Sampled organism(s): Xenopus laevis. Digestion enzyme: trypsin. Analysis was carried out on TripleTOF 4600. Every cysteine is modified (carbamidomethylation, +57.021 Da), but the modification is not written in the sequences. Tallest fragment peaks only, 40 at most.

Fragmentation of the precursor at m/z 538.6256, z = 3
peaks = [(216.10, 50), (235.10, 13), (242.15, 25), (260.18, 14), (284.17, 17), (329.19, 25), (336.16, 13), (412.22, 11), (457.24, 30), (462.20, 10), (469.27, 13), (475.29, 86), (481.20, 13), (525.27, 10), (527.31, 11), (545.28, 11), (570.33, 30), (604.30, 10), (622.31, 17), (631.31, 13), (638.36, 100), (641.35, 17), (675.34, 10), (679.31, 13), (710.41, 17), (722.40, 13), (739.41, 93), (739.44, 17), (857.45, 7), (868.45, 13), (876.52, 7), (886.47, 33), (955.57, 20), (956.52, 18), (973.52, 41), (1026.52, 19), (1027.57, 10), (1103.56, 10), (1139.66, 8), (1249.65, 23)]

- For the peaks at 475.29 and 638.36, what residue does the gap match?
  The separation is 163.07, consistent with tyrosine (Y) at residue mass 163.06.

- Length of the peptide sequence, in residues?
  14 residues.

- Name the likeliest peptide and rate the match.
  {"TNLQLASFTYSQLK": 0.99}

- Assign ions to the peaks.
  216.10  b2
329.19  b3
336.16  internal SFT
457.24  b4
475.29  y4
570.33  b5
638.36  y5
641.35  b6
739.41  y6
857.45  b8-18
868.45  y7-18
886.47  y7
973.52  y8
1026.52  y9-18